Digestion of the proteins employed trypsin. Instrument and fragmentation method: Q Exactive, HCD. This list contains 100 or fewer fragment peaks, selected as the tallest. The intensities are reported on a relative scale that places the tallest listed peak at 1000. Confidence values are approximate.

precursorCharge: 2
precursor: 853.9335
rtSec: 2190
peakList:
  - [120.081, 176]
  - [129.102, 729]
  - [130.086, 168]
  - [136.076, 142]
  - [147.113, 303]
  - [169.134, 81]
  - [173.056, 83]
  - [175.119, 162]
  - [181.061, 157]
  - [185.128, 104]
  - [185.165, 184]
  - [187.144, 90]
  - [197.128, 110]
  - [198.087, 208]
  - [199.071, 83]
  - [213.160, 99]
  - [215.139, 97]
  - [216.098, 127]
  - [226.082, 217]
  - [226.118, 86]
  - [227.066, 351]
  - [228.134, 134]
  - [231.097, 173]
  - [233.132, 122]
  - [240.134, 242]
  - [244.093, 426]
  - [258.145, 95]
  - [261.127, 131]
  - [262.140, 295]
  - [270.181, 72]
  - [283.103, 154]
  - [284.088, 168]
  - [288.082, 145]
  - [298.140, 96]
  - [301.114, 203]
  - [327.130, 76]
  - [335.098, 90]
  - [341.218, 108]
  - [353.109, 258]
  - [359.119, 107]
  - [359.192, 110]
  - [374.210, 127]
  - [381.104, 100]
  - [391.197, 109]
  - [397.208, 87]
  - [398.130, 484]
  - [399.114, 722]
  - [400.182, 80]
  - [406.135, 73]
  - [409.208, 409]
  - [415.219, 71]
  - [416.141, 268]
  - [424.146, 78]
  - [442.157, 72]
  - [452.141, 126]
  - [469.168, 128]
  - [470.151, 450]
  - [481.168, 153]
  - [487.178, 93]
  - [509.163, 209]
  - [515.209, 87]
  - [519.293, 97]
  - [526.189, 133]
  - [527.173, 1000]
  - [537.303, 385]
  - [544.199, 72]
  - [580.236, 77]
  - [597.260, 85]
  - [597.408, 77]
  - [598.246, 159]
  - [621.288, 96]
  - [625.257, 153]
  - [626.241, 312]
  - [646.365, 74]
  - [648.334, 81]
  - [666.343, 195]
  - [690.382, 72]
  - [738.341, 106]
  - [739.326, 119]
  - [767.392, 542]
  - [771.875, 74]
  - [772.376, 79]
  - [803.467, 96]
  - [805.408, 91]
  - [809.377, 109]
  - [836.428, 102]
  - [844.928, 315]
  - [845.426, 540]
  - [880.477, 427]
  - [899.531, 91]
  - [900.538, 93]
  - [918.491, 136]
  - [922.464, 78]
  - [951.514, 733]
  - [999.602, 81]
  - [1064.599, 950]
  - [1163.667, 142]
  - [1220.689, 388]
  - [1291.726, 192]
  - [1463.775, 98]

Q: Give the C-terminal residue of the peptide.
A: K, that is, lysine.

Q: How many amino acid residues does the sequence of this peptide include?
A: 16 residues.

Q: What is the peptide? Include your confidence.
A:
* QDGDAGVLALTEKFDK (prob. 0.99)

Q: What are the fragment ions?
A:
  147.113 y1
  262.140 y2
  409.208 y3
  537.303 y4
  666.343 y5
  767.392 y6
  880.477 y7
  951.514 y8
  1064.599 y9
  1163.667 y10
  1220.689 y11
  1291.726 y12
  646.365 y12^2
  1463.775 y14
  244.093 b2
  301.114 b3
  416.141 b4
  487.178 b5
  544.199 b6
  129.102 y1-18
  130.086 y1-17
  391.197 y3-18
  519.293 y4-18
  648.334 y5-18
  226.082 b2-18
  227.066 b2-17
  283.103 b3-18
  284.088 b3-17
  398.130 b4-18
  399.114 b4-17
  469.168 b5-18
  470.151 b5-17
  526.189 b6-18
  527.173 b6-17
  625.257 b7-18
  626.241 b7-17
  738.341 b8-18
  739.326 b8-17
  809.377 b9-18
  922.464 b10-18
  771.875 b15-18^2
  216.098 a2
  844.928 precursor-18^2
  845.426 precursor-17^2
  173.056 internal DG
  185.128 internal LA
  185.165 internal VL-28
  187.144 internal LT-28
  197.128 internal LT-18
  213.160 internal VL
  215.139 internal LT
  228.134 internal AGV
  231.097 internal TE
  240.134 internal EK-18
  258.145 internal EK
  270.181 internal GVL
  288.082 internal DGD
  341.218 internal AGVL
  359.119 internal DGDA
  359.192 internal TEK
  415.219 internal ALTE
  120.081 imm(F)
  772.376 b15-18^2 iso1

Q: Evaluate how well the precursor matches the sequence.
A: Taking 853.9334 as the calculated m/z, the error equals +0.1 ppm.

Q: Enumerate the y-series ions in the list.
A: y1, y2, y3, y4, y5, y6, y7, y8, y9, y10, y11, y12 and y14.

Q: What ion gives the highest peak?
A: That peak, m/z 527.173, is b6-17: the first 6 residues (QDGDAG), charge 1+ after loss of ammonia.